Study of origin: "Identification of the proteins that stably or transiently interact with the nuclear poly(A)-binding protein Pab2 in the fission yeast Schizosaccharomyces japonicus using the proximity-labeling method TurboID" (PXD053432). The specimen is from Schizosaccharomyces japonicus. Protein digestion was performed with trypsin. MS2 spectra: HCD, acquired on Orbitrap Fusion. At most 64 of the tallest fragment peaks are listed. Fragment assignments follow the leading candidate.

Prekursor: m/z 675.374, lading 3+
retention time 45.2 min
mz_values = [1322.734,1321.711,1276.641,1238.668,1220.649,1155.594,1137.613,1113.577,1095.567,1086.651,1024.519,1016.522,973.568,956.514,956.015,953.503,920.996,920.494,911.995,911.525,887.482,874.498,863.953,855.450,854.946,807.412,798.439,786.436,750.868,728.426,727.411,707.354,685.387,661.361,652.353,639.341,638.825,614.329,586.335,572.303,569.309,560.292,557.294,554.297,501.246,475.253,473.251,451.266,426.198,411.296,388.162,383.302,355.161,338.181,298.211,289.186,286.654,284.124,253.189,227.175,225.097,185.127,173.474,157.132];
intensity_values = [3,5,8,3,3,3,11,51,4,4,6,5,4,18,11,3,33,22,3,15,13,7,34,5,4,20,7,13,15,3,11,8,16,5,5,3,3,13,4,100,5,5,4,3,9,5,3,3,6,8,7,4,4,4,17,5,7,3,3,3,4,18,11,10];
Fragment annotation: y3 +AAK at 289.186, y5 +GE at 475.253, y6 +P at 572.303, y6^2 at 286.654, y7 +L at 685.387, y8 +T at 786.436, y9 +T at 887.482, y10 +E at 1016.522, y11 +P at 1113.577, y11^2 at 557.294, y12 +Y at 1276.641, y12^2 at 638.825, y13^2 +H at 707.354, y14^2 +S at 750.868, y15^2 +I at 807.412, y16^2 +L at 863.953, y17^2 +I at 920.494, y18^2 +A at 956.015, b2 +LA at 185.127, b3 +I at 298.211, b4 +L at 411.296, b8 at 911.525, b11 +PET at 1238.668, y6-H2O at 554.297, y11-H2O at 1095.567, y16-H2O^2 at 854.946, y16-NH3^2 at 855.450, b12-H2O at 1321.711, b12-H2O^2 at 661.361, a2 at 157.132, a4 at 383.302, SH internal at 225.097, IL internal at 227.175, PGE internal at 284.124, ISH internal at 338.181, PGEA internal at 355.161, SHY internal at 388.162, PGEAA internal at 426.198, LISH internal at 451.266, ISHY internal at 501.246, y17^2+i at 920.996, y18^2+i at 956.514
Likeliest peptide: LAILISHYPETTLPGEAAK (0.99)
Calculated mass: 2023.0990 Da
Matched intensity: 82%
Bonds covered: 15 of 18
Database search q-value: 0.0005
Protein: Profilin (cdc3, B6K8A4)
Position in protein: 95-113
Precursor neutral mass: 2023.100 Da
Stretches of unproven order: G15-E16, A17-K19